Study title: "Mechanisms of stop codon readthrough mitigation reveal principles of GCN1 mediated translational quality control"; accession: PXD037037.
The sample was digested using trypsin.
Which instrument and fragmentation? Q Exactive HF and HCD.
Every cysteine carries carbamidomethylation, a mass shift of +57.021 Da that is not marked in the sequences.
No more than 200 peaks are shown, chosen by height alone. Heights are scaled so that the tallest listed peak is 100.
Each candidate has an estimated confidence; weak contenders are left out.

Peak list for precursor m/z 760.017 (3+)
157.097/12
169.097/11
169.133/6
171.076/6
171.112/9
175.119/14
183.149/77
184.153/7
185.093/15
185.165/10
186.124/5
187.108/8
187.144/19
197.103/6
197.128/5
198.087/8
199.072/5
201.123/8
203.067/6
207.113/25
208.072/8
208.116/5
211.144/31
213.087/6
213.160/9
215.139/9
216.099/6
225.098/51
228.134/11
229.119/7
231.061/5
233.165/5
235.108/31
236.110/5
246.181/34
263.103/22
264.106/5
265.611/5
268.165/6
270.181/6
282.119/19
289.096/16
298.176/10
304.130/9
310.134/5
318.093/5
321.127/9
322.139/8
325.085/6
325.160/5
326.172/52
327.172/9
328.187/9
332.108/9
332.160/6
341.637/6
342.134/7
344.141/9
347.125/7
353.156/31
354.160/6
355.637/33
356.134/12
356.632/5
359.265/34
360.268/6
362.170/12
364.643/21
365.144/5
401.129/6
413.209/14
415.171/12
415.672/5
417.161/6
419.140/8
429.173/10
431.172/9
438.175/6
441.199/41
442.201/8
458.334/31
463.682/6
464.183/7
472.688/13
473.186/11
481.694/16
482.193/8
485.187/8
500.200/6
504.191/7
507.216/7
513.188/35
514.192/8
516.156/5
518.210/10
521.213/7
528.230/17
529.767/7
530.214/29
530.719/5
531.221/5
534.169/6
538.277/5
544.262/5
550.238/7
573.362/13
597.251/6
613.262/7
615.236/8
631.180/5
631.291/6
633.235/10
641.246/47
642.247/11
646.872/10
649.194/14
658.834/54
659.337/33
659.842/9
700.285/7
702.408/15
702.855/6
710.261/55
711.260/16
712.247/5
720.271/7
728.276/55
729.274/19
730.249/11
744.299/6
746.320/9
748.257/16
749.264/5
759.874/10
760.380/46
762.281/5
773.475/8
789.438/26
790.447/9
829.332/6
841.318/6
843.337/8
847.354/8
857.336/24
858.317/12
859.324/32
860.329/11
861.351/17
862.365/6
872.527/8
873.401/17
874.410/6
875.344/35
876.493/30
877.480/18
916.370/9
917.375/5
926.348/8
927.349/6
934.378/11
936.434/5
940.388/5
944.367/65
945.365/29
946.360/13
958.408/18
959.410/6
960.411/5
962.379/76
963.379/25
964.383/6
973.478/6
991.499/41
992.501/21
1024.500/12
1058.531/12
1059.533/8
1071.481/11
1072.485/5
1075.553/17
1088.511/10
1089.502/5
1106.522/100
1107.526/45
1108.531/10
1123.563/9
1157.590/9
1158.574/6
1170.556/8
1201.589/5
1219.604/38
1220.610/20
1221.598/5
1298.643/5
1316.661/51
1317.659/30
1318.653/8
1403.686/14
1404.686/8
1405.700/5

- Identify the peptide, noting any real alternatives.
  SHGACQSFSPLDDSSEDVLVK
Posterior probability: 0.99

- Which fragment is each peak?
  157.10 int. SP-CO | 183.15 int. PL-CO | 184.15 int. PL-CO 13C | 185.09 int. SP | 185.17 int. VL-CO | 197.10 a2+ | 198.09 int. QS-H2O | 201.12 int. LD-CO | 203.07 int. DS | 207.11 int. SF-CO | 208.12 int. SF-CO 13C | 211.14 int. PL | 213.16 int. VL | 216.10 int. QS | 225.10 b2+ | 229.12 int. LD | 231.06 int. DD | 235.11 int. SF | 236.11 int. SF 13C | 246.18 y2+ | 282.12 b3+ | 289.10 int. CQ | 298.18 int. SPL | 304.13 int. SFS-H2O | 318.09 int. DDS | 321.13 b6++ | 322.14 int. SFS | 325.16 a4+ | 326.17 int. PLD | 328.19 int. DVL | 332.11 int. SED | 332.16 int. FSP | 353.16 b4+ | 354.16 b4+ 13C | 355.64 b7-H2O++ | 356.13 b7-NH3++ | 359.27 y3+ | 360.27 y3+ 13C | 364.64 b7++ | 365.14 b7++ 13C | 419.14 int. DSSE | 429.17 b8-H2O++ | 438.18 b8++ | 441.20 int. PLDD | 442.20 int. PLDD 13C | 458.33 y4+ | 472.69 b9-H2O++ | 473.19 b9-H2O++ 13C | 481.69 b9++ | 482.19 b9++ 13C | 513.19 b5+ | 514.19 b5+ 13C | 521.21 b10-H2O++ | 528.23 int. PLDDS | 530.21 b10++ | 530.72 b10++ 13C | 531.22 b10++ 13C2 | 573.36 y5+ | 641.25 b6+ | 642.25 b6+ 13C | 658.83 y12++ | 659.34 y12++ 13C | 659.84 y12++ 13C2 | 700.29 a7+ | 702.41 y6+ | 710.26 b7-H2O+ | 711.26 b7-H2O+ 13C | 728.28 b7+ | 729.27 b7+ 13C | 789.44 y7+ | 790.45 y7+ 13C | 847.35 a8+ | 857.34 b8-H2O+ | 858.32 b8-NH3+ | 875.34 b8+ | 934.38 a9+ | 944.37 b9-H2O+ | 945.37 b9-H2O+ 13C | 962.38 b9+ | 963.38 b9+ 13C | 964.38 b9+ 13C2 | 973.48 y9-H2O+ | 991.50 y9+ | 992.50 y9+ 13C | 1088.51 y10-H2O+ | 1106.52 y10+ | 1107.53 y10+ 13C | 1108.53 y10+ 13C2 | 1201.59 y11-H2O+ | 1219.60 y11+ | 1220.61 y11+ 13C | 1298.64 y12-H2O+ | 1316.66 y12+ | 1317.66 y12+ 13C | 1318.65 y12+ 13C2 | 1403.69 y13+ | 1404.69 y13+ 13C | 1405.70 y13+ 13C2

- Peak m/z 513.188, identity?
  It is b5+ at m/z 513.188: the first 5 residues (SHGAC), charge 1+.

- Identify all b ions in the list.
  b2, b3, b4, b5, b6, b7, b8, b9 and b10.